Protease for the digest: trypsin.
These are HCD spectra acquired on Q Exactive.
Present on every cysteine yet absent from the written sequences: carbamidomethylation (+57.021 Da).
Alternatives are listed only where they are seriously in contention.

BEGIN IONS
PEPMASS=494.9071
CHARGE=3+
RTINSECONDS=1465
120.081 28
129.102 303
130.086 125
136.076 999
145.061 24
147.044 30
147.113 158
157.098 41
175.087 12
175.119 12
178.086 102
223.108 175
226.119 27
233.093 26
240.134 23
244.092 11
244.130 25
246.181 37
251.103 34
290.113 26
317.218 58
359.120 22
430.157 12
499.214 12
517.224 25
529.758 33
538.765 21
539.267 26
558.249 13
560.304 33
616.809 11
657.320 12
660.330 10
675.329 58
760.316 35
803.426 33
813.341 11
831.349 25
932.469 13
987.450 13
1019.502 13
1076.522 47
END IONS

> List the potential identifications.
YSGVGSEKDQDAVK (0.99)

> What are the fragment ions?
129.10 = y1-H2O, 130.09 = y1-NH3, 136.08 = imm. Y, 145.06 = internal SG, 147.11 = y1, 157.10 = internal GV, 223.11 = a2, 233.09 = b2-H2O, 244.09 = internal DQ, 244.13 = internal KD, 246.18 = y2, 251.10 = b2, 290.11 = b3-H2O, 317.22 = y3, 359.12 = internal DQD, 430.16 = internal DQDA, 529.76 = y10-H2O^2+, 538.77 = y10^2+, 539.27 = y10^2+ M+1, 560.30 = y5, 616.81 = y12^2+, 657.32 = y6-H2O, 660.33 = y13^2+, 675.33 = y6, 803.43 = y7, 932.47 = y8, 1019.50 = y9, 1076.52 = y10

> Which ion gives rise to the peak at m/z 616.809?
m/z 616.809: y12^2+, the last 12 residues (GVGSEKDQDAVK), charge 2+.

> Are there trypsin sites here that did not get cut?
1 altogether: after K8.

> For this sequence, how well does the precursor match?
Error in ppm: -0.2 (calculated m/z 494.9072).